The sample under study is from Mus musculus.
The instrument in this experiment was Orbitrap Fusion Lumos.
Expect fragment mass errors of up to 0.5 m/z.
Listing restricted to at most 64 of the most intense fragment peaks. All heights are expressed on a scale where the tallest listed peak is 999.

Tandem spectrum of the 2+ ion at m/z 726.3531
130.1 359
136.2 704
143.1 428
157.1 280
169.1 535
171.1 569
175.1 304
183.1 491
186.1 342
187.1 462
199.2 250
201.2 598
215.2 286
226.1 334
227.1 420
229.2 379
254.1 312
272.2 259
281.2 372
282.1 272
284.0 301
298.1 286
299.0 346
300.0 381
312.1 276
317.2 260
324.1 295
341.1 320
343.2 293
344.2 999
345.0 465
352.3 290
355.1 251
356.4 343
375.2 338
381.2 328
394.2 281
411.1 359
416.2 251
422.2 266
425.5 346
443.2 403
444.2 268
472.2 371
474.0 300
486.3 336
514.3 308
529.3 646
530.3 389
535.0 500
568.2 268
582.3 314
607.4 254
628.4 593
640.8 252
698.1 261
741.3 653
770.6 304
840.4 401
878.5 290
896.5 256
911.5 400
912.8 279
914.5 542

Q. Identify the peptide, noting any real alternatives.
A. DLDVAVLVGS(+79.97)MPR - secure

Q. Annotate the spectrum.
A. {"175.1": "y1", "272.2": "y2", "229.2": "b2", "344.2": "b3", "443.2": "b4", "514.3": "b5", "157.1": "y1-H2O", "254.1": "y2-H2O", "472.2": "y4-H3PO4", "529.3": "y5-H3PO4", "628.4": "y6-H3PO4", "741.3": "y7-H3PO4", "840.4": "y8-H3PO4", "911.5": "y9-H3PO4", "201.2": "a2"}

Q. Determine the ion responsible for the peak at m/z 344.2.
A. What appears at m/z 344.2 is b3, namely the first 3 residues (DLD), charge 1+.